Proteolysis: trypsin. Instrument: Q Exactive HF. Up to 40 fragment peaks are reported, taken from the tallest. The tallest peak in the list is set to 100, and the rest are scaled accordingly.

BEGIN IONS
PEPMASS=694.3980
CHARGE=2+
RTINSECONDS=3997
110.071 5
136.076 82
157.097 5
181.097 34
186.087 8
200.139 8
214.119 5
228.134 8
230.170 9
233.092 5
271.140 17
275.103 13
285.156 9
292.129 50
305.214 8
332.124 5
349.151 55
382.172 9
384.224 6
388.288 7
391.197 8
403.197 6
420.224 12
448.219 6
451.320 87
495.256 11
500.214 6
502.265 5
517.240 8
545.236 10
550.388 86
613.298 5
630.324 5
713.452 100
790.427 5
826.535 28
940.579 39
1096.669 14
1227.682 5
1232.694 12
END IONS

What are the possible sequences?
1. YQGVNLYVK[+304.2071] - 99%

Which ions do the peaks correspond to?
451.32 (y1), 550.39 (y2), 713.45 (y3), 826.54 (y4), 940.58 (y5), 1096.67 (y7), 292.13 (b2), 349.15 (b3), 448.22 (b4), 275.10 (b2-NH3), 332.12 (b3-NH3), 545.24 (b5-NH3), 420.22 (a4), 157.10 (int. GV), 186.09 (int. QG), 200.14 (int. NL-CO), 214.12 (int. VN), 228.13 (int. NL), 271.14 (int. GVN), 285.16 (int. QGV), 384.22 (int. GVNL), 391.20 (int. NLY), 136.08 (immonium Y), 305.21 (tag ion)

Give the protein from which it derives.
Polyadenylate-binding protein 1 (Pabpc1, Q9EPH8), residues 291 to 299 (not unique: other genes encoding it, 1).

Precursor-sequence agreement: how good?
The error is -1.3 ppm relative to the theoretical m/z of 694.3989.

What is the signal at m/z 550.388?
m/z 550.388 = y2; the last 2 residues (VK), charge 1+.

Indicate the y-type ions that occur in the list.
y1, y2, y3, y4, y5 and y7.